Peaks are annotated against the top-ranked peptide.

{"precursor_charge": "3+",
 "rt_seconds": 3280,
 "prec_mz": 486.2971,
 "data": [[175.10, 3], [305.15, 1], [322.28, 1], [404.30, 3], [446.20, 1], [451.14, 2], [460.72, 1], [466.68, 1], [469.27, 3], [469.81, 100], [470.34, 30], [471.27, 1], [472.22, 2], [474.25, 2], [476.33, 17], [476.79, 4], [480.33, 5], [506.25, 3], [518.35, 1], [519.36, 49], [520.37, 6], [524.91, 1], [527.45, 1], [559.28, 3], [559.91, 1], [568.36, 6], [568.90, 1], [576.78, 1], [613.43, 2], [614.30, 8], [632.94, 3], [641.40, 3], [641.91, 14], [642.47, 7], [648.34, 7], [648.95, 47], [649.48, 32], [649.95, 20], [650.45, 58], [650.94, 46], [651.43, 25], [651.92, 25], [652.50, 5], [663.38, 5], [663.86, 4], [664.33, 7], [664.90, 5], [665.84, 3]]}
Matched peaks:
y1	175.10
b1	404.30
y5^2	469.81
b3^2	476.33
y4	506.25
b2	519.36
b2 iso1	520.37
b5^2	568.36
b6^2	641.91
Suggested sequence: (tmtpro)-VDK(tmtpro)PSFR
Match probability: 0.99
Modifications: a TMTpro tag on the N-terminus and a TMTpro tag on K3
Molecular formula: C54[13C]14H111N13[15N]4O17
Calculated monoisotopic mass: 1455.8695 Da
Matched intensity: 35%
Backbone bonds with an ion: 5 of 6
Organism: Streptomyces formicae
Observed mass: 1455.869 Da
Residues the ladder does not order: P4-S5

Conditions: Sample source (organism): Streptomyces formicae. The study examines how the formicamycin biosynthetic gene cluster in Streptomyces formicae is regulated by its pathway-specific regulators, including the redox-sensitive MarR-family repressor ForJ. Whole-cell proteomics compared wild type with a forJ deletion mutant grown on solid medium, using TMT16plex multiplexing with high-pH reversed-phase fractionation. Experimental condition: material: whole-cell biomass; medium: SFM agar; time: 5 days growth. Protein digestion was performed with trypsin. Mass spectrometer Orbitrap Eclipse, fragmentation CID. Fragments were measured at unit resolution, so match them within 0.5 m/z.